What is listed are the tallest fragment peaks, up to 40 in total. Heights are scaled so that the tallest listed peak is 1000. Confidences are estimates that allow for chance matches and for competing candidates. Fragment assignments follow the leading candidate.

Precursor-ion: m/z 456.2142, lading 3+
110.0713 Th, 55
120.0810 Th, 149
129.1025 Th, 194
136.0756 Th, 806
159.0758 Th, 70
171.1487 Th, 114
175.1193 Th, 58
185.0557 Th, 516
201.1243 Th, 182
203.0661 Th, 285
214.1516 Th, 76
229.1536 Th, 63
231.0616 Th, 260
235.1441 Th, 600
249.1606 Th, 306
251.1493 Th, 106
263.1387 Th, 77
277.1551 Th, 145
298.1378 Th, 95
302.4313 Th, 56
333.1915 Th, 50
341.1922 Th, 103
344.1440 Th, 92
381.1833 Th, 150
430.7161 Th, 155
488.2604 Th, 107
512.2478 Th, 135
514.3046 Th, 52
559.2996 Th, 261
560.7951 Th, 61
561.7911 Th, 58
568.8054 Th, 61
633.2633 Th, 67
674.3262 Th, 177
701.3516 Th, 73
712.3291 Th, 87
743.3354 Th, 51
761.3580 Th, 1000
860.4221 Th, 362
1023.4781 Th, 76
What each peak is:
341.1922 → y(2)
488.2604 → y(3)
559.2996 → y(4)
674.3262 → y(5)
761.3580 → y(6)
381.1833 → y(6)^2
860.4221 → y(7)
430.7161 → y(7)^2
1023.4781 → y(8)
512.2478 → y(8)^2
231.0616 → b(2)
344.1440 → b(3)
129.1025 → y(1)-H2O
743.3354 → y(6)-H2O
203.0661 → a(2)
235.1441 → int YV-CO
249.1606 → int LY-CO
263.1387 → int YV
277.1551 → int LY
110.0713 → imm H
120.0810 → imm F
136.0756 → imm Y
Possible sequences:
1. DDLYVSDAFH[+57.0215]K - fair, 70%
2. another sequence or form - speculative, 30%
Measured neutral mass: 1365.621 Da

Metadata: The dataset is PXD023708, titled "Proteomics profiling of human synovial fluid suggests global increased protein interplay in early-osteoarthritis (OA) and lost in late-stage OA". Sample source (organism): Homo sapiens. Digestion of the proteins employed trypsin. MS instrument: Q Exactive HF-X | fragmentation: HCD.